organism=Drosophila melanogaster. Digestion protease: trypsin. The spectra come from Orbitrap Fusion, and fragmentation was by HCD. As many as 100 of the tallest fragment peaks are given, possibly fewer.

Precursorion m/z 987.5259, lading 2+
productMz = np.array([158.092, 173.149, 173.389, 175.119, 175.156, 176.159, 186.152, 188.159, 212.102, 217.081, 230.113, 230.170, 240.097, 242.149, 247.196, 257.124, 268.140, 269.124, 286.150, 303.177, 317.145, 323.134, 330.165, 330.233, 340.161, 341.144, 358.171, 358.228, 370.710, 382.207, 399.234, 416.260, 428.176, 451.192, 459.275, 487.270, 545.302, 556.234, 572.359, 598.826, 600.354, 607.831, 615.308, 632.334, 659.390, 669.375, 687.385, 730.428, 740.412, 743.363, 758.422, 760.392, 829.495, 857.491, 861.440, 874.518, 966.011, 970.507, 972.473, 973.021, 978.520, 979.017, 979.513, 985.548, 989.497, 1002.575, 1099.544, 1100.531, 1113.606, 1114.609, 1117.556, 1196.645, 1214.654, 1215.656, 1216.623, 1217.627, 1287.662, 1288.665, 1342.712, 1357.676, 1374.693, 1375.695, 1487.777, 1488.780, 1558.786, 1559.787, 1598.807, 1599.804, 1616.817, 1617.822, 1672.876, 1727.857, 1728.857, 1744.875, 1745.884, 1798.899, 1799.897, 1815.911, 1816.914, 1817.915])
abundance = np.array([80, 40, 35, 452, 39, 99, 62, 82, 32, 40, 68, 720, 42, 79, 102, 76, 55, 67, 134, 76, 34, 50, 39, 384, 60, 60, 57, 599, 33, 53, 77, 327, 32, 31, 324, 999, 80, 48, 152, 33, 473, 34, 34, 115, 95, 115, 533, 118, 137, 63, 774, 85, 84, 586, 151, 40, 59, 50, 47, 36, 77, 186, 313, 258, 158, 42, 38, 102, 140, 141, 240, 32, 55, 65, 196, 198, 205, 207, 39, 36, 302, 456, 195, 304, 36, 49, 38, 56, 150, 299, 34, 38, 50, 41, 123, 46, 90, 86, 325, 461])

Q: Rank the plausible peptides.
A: (+229.16)-QELSAVQQTQSELQR (confident)

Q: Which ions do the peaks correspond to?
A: y1-NH3 at 158.09, y1 at 175.12, int QT-H2O at 212.10, int SE at 217.08, int QT at 230.11, tag ion at 230.17, int LQ at 242.15, int QQ at 257.12, y2-NH3 at 286.15, y2 at 303.18, int TQS at 317.15, int ELS at 330.17, a1 at 330.23, int QQT-H2O at 340.16, int QQT at 358.17, b1 at 358.23, y3-NH3 at 399.23, y3 at 416.26, a2 at 459.28, b2 at 487.27, y4 at 545.30, a3 at 572.36, b3 at 600.35, y5-NH3 at 615.31, y5 at 632.33, a4 at 659.39, b4-H2O at 669.38, b4 at 687.39, a5 at 730.43, b5-H2O at 740.41, y6-NH3 at 743.36, b5 at 758.42, y6 at 760.39, a6 at 829.50, b6 at 857.49, y7 at 861.44, y8-NH3 at 972.47, p-H2O(2+) at 978.52, p-NH3(2+) at 979.02, p-NH3(2+) isotope at 979.51, b7 at 985.55, y8 at 989.50, y9-H2O at 1099.54, y9-NH3 at 1100.53, b8 at 1113.61, b8 isotope at 1114.61, y9 at 1117.56, b9-H2O at 1196.65, b9 at 1214.65, b9 isotope at 1215.66, y10 at 1216.62, y10 isotope at 1217.63, y11 at 1287.66, y11 isotope at 1288.67, b10 at 1342.71, y12-NH3 at 1357.68, y12 at 1374.69, y12 isotope at 1375.70, y13 at 1487.78, y13 isotope at 1488.78, b12 at 1558.79, b12 isotope at 1559.79, y14-H2O at 1598.81, y14-NH3 at 1599.80, y14 at 1616.82

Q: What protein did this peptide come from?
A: Aluminum tubes, isoform G (alt, Q960Y8), residues 519 to 533.

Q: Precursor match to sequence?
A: The error is -0.4 ppm, given a calculated m/z of 987.5263.

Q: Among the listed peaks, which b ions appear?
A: b1, b2, b3, b4, b5, b6, b7, b8, b9, b10 and b12.

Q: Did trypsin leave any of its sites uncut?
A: No missed sites.